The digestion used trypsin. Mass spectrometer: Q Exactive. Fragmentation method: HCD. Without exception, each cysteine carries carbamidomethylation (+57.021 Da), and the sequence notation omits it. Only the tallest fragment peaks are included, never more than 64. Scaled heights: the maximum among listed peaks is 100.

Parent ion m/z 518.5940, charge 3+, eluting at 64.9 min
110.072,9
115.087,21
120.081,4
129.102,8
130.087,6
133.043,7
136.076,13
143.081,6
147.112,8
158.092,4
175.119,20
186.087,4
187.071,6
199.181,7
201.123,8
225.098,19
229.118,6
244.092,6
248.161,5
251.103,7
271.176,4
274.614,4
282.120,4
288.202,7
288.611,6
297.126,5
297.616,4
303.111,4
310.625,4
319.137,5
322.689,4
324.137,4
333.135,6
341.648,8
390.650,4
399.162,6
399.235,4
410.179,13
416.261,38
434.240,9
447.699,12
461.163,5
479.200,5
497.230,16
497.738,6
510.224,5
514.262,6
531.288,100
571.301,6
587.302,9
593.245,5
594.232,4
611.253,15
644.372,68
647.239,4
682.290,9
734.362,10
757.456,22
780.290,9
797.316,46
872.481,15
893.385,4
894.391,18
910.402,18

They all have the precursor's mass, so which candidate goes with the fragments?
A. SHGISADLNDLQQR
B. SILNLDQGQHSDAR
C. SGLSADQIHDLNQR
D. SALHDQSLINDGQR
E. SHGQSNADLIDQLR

SHGQSNADLIDQLR, candidate E. The number of matched b and y ions is 3 for A, 2 for B, 1 for C, 1 for D and 17 for E.

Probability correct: 99%
Interpreted peaks: 110.072 (imm(H)); 158.092 (y1-NH3); 175.119 (y1); 186.087 (internal GQ); 187.071 (internal AD); 201.123 (internal DL-CO); 225.098 (b2); 229.118 (internal DL); 244.092 (internal DQ); 271.176 (y2-NH3); 282.120 (b3); 288.202 (y2); 297.126 (b6-H2O++); 297.616 (b6-NH3++); 322.689 (y5++); 333.135 (b7-NH3++); 341.648 (b7++); 390.650 (b8-NH3++); 399.162 (b8++); 399.235 (y3-NH3); 410.179 (b4); 416.261 (y3); 479.200 (b5-H2O); 514.262 (y4-NH3); 531.288 (y4); 593.245 (b6-H2O); 594.232 (b6-NH3); 611.253 (b6); 644.372 (y5); 682.290 (b7); 757.456 (y6); 780.290 (b8-NH3); 797.316 (b8); 872.481 (y7); 910.402 (b9)